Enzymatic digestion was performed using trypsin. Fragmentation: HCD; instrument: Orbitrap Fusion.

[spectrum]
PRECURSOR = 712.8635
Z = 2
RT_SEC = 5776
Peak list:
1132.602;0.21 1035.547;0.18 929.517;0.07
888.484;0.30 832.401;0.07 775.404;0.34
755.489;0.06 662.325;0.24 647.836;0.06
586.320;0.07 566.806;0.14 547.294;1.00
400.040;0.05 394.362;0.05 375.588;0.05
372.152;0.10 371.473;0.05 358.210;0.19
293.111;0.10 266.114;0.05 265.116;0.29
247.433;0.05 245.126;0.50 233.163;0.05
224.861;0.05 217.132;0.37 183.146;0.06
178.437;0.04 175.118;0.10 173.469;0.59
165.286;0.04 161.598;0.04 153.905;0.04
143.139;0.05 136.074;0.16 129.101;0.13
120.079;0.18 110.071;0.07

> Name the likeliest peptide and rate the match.
EYPFILDPFQR [confident]

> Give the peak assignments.
y1 +R	175.12
y4 +PFQ	547.29
y5 +D	662.33
y6 +L	775.40
y7 +I	888.48
y8 +F	1035.55
y9 +P	1132.60
y9^2	566.81
b2 +EY	293.11
b3-H2O	372.15
a2	265.12
int(PF-CO)	217.13
int(PF)	245.13
int(PFI)	358.21
int(PFILD)	586.32
F immonium	120.08
Y immonium	136.07